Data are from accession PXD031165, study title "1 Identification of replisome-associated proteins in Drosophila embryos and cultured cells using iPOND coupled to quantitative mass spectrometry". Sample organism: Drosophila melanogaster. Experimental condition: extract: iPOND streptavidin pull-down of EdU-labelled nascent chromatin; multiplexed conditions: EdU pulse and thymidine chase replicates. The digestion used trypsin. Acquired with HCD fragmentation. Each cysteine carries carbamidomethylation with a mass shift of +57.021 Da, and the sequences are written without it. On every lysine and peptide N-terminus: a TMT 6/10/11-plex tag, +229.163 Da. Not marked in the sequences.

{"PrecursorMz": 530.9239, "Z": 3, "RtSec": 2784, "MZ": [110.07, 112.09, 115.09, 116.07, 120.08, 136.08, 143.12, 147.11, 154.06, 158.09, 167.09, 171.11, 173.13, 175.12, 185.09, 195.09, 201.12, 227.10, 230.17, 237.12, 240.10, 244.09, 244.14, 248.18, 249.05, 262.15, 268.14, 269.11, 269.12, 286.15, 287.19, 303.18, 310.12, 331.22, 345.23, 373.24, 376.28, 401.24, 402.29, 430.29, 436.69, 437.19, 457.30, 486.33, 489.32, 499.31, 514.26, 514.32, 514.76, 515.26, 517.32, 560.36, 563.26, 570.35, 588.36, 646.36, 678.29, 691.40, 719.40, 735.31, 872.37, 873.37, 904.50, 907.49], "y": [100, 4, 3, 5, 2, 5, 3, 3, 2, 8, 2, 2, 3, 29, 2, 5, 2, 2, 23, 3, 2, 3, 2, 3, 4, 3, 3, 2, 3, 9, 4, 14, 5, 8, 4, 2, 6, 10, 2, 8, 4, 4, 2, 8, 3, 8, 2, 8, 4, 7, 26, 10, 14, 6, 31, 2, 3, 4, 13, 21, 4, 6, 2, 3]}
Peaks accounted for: y1+ 175.12 | y2+ 303.18 | y4+ 563.26 | y5+ 678.29 | y6+ 735.31 | y7+ 872.37 | y7++ 436.69 | b1+ 331.22 | b2+ 430.29 | b3+ 517.32 | b4+ 588.36 | b5+ 719.40 | b8++ 514.76 | y1-NH3+ 158.09 | y2-NH3+ 286.15 | b3-H2O+ 499.31 | b4-H2O+ 570.35 | a2+ 402.29 | a3+ 489.32 | a4+ 560.36 | a5+ 691.40 | internal-HG-CO 167.09 | internal-HG 195.09 | internal-MH 269.11 | internal-HGD 310.12 | imm H 110.07 | imm R-NH3 112.09 | intact tag 230.17 | y7++ 13C 437.19
Peptide: TVSAMHGDMEQR, 0.99
PTMs: only the fixed ones; Formula: C61[13C]4H108N19[15N]O22S2; Error: +0.4 ppm; Explained intensity: 74%; Bonds covered: 10 of 11; Precursor neutral mass: 1589.750 Da; Specificity: one end was not made by the enzyme